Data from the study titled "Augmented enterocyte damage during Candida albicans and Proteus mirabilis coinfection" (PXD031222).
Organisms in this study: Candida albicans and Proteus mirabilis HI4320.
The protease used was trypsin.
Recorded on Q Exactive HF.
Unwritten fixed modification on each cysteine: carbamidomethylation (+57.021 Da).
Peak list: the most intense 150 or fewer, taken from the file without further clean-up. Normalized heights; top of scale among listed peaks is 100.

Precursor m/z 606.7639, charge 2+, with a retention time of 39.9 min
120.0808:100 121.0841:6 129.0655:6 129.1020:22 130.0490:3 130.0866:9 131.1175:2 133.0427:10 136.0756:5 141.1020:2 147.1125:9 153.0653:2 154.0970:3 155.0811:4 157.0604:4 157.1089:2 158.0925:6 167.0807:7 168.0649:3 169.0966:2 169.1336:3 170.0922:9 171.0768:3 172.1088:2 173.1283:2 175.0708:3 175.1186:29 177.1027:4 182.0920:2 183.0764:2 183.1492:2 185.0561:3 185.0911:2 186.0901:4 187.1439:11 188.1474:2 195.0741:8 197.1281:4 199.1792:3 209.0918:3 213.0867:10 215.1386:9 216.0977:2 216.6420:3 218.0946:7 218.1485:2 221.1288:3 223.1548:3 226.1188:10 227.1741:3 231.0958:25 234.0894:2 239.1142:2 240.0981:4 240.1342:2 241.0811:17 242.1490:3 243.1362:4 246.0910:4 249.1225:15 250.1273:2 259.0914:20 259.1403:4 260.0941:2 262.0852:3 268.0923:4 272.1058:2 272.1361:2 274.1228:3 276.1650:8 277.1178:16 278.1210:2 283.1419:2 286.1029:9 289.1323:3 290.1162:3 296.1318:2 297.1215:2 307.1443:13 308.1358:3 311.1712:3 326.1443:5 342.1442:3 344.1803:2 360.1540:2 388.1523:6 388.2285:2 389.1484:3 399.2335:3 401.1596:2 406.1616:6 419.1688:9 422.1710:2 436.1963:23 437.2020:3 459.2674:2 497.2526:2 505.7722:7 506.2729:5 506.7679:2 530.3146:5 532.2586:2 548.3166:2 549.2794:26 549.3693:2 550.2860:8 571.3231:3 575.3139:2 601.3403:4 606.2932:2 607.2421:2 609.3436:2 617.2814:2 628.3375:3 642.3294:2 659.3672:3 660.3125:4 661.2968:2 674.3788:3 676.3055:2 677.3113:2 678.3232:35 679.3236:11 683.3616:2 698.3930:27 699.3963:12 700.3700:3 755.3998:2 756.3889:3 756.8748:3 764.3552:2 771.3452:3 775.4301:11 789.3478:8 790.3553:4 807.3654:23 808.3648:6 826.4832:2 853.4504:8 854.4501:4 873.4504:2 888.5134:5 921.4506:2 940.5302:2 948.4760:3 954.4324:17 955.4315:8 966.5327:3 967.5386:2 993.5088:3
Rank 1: EEFEEICTR
Posterior probability: 99%
Modified residues: only the fixed ones
Formula: C50H77N13O20S
Theoretical neutral mass: 1211.5129 Da
Bond coverage: 7 of 8
Precursor neutral mass: 1211.513 Da
Fragment matches: 120.0808 imm(F) | 121.0841 imm(F) isotope | 133.0427 imm(C(cam)) | 157.1089 y1-H2O | 158.0925 y1-NH3 | 175.1186 y1 | 231.0958 a2 | 234.0894 int(CT-CO) | 241.0811 b2-H2O | 249.1225 int(EF-CO) | 250.1273 int(EF-CO) isotope | 259.0914 b2 | 259.1403 y2-NH3 | 260.0941 b2 isotope | 262.0852 int(CT) | 274.1228 int(IC) | 276.1650 y2 | 277.1178 int(EF) | 278.1210 int(EF) isotope | 388.1523 b3-H2O | 406.1616 b3 | 419.1688 y3-NH3 | 436.1963 y3 | 437.2020 y3 isotope | 532.2586 y4-NH3 | 549.2794 y4 | 550.2860 y4 isotope | 660.3125 y5-H2O | 661.2968 y5-NH3 | 678.3232 y5 | 679.3236 y5 isotope | 789.3478 y6-H2O | 790.3553 y6-H2O isotope | 807.3654 y6 | 808.3648 y6 isotope | 954.4324 y7 | 955.4315 y7 isotope